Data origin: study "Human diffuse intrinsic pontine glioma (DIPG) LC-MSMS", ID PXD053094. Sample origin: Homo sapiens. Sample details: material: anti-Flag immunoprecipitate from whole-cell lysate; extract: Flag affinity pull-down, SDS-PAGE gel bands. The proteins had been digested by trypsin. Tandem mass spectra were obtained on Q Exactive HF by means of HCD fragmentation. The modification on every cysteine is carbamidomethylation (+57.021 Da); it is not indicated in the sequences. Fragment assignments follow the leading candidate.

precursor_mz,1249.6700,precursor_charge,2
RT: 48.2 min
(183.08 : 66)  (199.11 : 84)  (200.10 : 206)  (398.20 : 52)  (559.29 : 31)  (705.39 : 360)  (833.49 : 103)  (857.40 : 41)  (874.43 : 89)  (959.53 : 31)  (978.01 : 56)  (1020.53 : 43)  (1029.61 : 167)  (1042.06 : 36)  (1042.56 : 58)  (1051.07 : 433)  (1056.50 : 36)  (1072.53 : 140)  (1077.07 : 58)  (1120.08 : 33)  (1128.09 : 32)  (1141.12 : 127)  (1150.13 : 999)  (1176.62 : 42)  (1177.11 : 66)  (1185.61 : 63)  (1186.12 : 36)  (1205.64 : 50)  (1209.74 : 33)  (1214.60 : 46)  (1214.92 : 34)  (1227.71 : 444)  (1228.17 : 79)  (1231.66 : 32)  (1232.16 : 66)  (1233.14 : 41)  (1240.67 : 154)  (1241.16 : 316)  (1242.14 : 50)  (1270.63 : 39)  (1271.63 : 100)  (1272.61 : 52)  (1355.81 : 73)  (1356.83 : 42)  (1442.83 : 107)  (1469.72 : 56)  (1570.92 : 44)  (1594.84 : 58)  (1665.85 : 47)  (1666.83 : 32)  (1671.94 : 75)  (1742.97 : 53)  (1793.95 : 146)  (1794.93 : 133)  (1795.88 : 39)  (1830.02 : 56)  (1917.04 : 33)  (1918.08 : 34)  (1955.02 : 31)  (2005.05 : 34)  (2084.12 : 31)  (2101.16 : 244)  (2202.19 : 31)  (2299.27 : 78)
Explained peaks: 1150.13: y22++, 1227.71: y11+, 1051.07: y20++, 705.39: y6+, 1241.16: parent-NH3++, 2101.16: y20+, 200.10: b2+, 1029.61: y9+, 1240.67: parent-H2O++, 1793.95: b18+, 1141.12: y22-H2O++, 1442.83: y13+, 833.49: y7+, 1271.63: b13+, 199.11: internal PT, 2299.27: y22+, 1671.94: y15+, 1355.81: y12+, 183.08: b2-NH3+, 1042.56: y20-NH3++, 1830.02: y17+, 1469.72: b15+, 1742.97: y16+, 398.20: b4+, 1205.64: y23-NH3++, 1665.85: b17+, 1570.92: y14+, 1176.62: b23++, 1042.06: y20-H2O++, 1056.50: b11+, 2005.05: b20+, 1917.04: y18+, 1120.08: b22++, 2202.19: y21+, 2084.12: y20-NH3+, 559.29: internal PNYAL
Best candidate: AQPTPSSSATQSKPTPVKPNYALK (almost certain)
Modifications: none
Elemental formula: C110H180N30O36
Theoretical neutral mass: 2497.3177 Da
Precursor error: +3.1 ppm
Protein: WD repeat-containing protein 5 (WDR5, P61964)
Location: 15-38